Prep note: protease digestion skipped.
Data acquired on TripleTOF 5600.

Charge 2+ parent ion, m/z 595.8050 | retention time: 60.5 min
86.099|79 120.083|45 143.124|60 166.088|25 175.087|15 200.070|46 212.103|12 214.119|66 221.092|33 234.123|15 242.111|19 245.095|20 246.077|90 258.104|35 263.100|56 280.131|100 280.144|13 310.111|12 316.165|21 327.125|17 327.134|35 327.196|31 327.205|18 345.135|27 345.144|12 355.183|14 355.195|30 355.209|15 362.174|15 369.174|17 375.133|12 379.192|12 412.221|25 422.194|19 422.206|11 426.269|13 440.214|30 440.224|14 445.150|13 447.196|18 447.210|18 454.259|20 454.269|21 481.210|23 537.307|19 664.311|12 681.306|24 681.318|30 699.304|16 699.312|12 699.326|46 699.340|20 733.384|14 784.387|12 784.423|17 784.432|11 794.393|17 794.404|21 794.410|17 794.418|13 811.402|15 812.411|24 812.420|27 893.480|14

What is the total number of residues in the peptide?
A total of 11 residues.

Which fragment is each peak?
86.099 (immonium L/I), 120.083 (immonium F), 166.088 (y1), 242.111 (internal-PSG), 258.104 (b2), 263.100 (y2-NH3), 280.131 (y2), 327.134 (b3-H2O), 327.205 (internal-IVN), 345.144 (b3), 355.195 (internal-LPSG), 362.174 (y3-NH3), 379.192 (y3), 440.214 (b4-H2O), 454.259 (internal-PSGIV), 681.318 (b7-H2O), 699.326 (b7), 733.384 (y7), 784.423 (a8), 794.404 (b8-H2O), 812.411 (b8), 893.480 (b9-H2O)

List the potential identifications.
QESLPSGIVNF, very high

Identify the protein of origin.
Telomere-associated protein RIF1 (RIF1, Q5UIP0), residues 1824 to 1834.